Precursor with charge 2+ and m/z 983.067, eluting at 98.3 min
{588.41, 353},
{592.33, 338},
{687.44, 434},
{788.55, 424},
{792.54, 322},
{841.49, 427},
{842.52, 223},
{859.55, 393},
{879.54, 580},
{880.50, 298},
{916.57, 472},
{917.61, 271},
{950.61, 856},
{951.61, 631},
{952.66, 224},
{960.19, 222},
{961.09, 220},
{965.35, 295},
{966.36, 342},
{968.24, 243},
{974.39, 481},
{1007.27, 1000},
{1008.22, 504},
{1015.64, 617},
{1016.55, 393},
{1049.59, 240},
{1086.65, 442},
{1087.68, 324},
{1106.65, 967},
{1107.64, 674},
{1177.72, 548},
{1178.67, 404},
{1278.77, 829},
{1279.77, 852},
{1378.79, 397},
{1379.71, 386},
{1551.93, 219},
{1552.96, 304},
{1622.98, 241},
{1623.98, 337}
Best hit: [TMT6plex]-IASSVTAGVASSLSEK[TMT6plex]
How sure: 99%
PTMs: a TMT 6/10/11-plex tag on the N-terminus and a TMT 6/10/11-plex tag on K16
Theoretical neutral mass: 1964.1196 Da
Share of listed intensity explained: 70%
Backbone bonds with an ion: 11 of 15
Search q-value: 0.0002
Species: Homo sapiens
Precursor neutral mass: 1964.119 Da
Residues whose order the peaks leave open: S12-L13, S14-K16
Annotated peaks:
{588.41, 353} = b4,
{592.33, 338} = y3,
{687.44, 434} = b5,
{788.55, 424} = b6,
{792.54, 322} = y5,
{841.49, 427} = b7-H2O,
{842.52, 223} = b7-H2O+i,
{859.55, 393} = b7,
{879.54, 580} = y6,
{880.50, 298} = y6+i,
{916.57, 472} = b8,
{917.61, 271} = b8+i,
{950.61, 856} = y7,
{951.61, 631} = y7+i,
{952.66, 224} = unassigned,
{960.19, 222} = unassigned,
{961.09, 220} = unassigned,
{965.35, 295} = unassigned,
{966.36, 342} = unassigned,
{968.24, 243} = unassigned,
{974.39, 481} = precursor-H2O²⁺,
{1007.27, 1000} = unassigned,
{1008.22, 504} = unassigned,
{1015.64, 617} = b9,
{1016.55, 393} = b9+i,
{1049.59, 240} = y8,
{1086.65, 442} = b10,
{1087.68, 324} = b10+i,
{1106.65, 967} = y9,
{1107.64, 674} = y9+i,
{1177.72, 548} = y10,
{1178.67, 404} = y10+i,
{1278.77, 829} = y11,
{1279.77, 852} = unassigned,
{1378.79, 397} = unassigned,
{1379.71, 386} = unassigned,
{1551.93, 219} = y14,
{1552.96, 304} = unassigned,
{1622.98, 241} = y15,
{1623.98, 337} = unassigned

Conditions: Source species: Homo sapiens. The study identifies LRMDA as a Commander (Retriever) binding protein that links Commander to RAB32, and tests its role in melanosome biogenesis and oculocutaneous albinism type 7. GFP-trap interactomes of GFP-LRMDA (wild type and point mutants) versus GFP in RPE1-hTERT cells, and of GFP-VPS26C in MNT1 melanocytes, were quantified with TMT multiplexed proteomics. Recorded for this sample: material: GFP-trap pulldown from cultured cells; treatment: GFP-trap pull-down; method: TMT 10plex, high-pH fractionated, SPS-MS3, Proteome Discoverer result file. Protease for the digest: trypsin. The method of fragmentation was CID. Fragment m/z values are accurate only to about 0.5.